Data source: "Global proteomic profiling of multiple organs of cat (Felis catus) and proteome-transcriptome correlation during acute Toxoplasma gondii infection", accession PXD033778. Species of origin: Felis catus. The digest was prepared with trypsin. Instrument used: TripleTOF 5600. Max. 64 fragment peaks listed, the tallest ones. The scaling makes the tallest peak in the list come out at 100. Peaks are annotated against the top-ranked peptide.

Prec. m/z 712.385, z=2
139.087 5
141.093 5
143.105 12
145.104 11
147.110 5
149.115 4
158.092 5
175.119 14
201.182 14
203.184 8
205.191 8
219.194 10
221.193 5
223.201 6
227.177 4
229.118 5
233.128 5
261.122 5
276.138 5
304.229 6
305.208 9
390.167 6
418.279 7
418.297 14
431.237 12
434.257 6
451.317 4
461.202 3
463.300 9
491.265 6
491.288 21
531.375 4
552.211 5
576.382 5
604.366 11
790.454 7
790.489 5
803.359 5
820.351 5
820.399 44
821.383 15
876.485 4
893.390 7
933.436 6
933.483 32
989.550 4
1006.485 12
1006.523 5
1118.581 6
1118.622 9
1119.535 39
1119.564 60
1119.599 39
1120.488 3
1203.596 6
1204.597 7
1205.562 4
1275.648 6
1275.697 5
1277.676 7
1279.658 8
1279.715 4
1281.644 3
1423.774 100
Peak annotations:
y(1)-NH3: 158.092
y(1): 175.119
internal PYE: 390.167
y(4): 431.237
internal PYEA: 461.202
a(1): 463.300
b(1): 491.288
a(2): 576.382
b(2): 604.366
y(7)-NH3: 803.359
y(7): 820.399
y(8): 933.483
precursor: 1423.774
Proposed sequence: [iTRAQ8plex]-WLPYEAGQR
Confidence: 98%
Not ruled out: -
Modified residues: an iTRAQ 8-plex tag on the N-terminus | Molecular formula: C59[13C]7H98N17[15N]O17 | Measured neutral mass: 1422.755 Da | Order not fixed by the main ion series: P3-E5, A6-Q8